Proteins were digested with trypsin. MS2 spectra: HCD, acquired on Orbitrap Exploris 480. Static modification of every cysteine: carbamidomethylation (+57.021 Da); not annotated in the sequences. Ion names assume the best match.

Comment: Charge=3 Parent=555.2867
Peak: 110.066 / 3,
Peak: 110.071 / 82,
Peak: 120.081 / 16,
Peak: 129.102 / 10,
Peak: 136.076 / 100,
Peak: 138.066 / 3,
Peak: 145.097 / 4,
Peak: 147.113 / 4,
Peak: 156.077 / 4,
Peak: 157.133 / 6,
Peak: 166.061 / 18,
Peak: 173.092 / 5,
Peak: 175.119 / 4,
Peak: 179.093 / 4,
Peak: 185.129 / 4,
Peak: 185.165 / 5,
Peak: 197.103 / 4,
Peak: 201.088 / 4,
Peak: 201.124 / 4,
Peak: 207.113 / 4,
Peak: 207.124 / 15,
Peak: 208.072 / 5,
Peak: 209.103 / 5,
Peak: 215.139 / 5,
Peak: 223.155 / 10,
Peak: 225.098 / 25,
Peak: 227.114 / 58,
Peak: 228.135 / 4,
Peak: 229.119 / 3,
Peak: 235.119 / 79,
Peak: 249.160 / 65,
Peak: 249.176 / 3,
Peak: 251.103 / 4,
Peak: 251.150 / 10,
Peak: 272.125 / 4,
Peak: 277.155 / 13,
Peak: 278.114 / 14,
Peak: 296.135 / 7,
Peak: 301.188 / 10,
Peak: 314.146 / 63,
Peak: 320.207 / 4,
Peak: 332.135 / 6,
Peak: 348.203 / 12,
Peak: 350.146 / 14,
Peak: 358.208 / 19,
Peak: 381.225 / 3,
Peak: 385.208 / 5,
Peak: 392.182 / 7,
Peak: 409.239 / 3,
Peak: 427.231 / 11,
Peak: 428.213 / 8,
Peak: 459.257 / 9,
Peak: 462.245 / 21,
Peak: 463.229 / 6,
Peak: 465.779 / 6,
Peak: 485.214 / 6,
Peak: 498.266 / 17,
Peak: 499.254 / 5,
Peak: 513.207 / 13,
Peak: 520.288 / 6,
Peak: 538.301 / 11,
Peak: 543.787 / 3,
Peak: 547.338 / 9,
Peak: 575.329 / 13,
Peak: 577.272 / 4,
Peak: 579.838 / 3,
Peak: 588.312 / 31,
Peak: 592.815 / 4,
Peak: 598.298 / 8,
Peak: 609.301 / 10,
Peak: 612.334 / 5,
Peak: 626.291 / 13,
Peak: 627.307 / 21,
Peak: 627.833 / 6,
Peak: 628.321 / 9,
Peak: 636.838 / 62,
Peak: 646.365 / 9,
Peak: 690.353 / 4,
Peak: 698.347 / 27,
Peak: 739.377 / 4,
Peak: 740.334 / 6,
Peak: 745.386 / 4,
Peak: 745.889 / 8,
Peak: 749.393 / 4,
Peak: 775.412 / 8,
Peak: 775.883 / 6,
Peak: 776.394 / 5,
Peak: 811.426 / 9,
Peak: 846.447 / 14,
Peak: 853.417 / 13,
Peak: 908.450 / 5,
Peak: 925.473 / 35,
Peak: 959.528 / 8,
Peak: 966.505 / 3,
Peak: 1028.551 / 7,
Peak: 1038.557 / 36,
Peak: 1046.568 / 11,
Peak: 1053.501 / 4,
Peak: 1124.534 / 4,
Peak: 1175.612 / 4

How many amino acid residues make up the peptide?
It has 15 residues.

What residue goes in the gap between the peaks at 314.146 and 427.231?
Here the gap is 113.085, a match for leucine or isoleucine (L/I) with its residue mass of 113.084.

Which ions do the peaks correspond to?
110.071 immonium H, 136.076 immonium Y, 157.133 internal IA-CO, 173.092 internal AE-CO, 185.129 internal IA, 197.103 internal SH-CO, 201.088 internal AE, 201.124 internal IS, 207.124 internal PH-CO, 209.103 y2-H2O, 223.155 internal HI-CO, 225.098 internal SH, 227.114 y2, 228.135 internal IN, 235.119 internal PH, 249.160 a2, 251.150 internal HI, 272.125 internal AEA, 277.155 b2, 296.135 y3-H2O, 314.146 y3, 348.203 internal PHI, 350.146 internal DPH, 385.208 internal IAEA, 392.182 b3, 427.231 y4, 428.213 internal NIAE, 462.245 internal PHIN, 463.229 internal DPHI, 498.266 y5, 513.207 internal YDPH, 575.329 internal PHINI, 588.312 y11^2, 598.298 a5, 609.301 y6-H2O, 626.291 b5, 627.307 y6, 627.833 y12-H2O^2, 628.321 y12-NH3^2, 636.838 y12^2, 646.365 internal PHINIA, 698.347 y7, 739.377 b6, 775.883 y14^2, 811.426 y8, 853.417 b7, 908.450 y9-NH3, 925.473 y9, 966.505 b8, 1038.557 y10, 1175.612 y11

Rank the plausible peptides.
IYDPHINIAEAISHA, 99%